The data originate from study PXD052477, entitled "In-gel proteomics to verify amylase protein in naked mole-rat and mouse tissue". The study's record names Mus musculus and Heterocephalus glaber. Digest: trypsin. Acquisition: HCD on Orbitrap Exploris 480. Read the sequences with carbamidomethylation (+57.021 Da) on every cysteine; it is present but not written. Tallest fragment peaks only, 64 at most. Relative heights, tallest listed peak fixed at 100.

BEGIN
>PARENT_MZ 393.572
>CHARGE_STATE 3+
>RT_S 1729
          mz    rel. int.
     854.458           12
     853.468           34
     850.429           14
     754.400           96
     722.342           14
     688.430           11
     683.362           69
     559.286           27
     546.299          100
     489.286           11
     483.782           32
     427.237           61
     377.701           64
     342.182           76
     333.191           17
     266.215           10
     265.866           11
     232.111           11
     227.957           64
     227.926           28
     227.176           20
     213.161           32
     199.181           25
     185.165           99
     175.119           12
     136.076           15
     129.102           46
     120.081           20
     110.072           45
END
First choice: VLIVAHGNSLR 0.99
Mods: none; Molecular formula: C52H91N17O14; Calculated monoisotopic mass: 1177.6931 Da; Bond coverage: 7 of 10; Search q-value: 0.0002
Fragment ions: immonium H 110.07; y(1) 175.12; a(2) 185.17; int. LI-CO 199.18; b(2) 213.16; int. LI 227.18; y(6)^2 342.18; y(7)^2 377.70; y(8)^2 427.24; y(9)^2 483.78; y(4) 489.29; y(5) 546.30; y(6) 683.36; y(7) 754.40; y(8) 853.47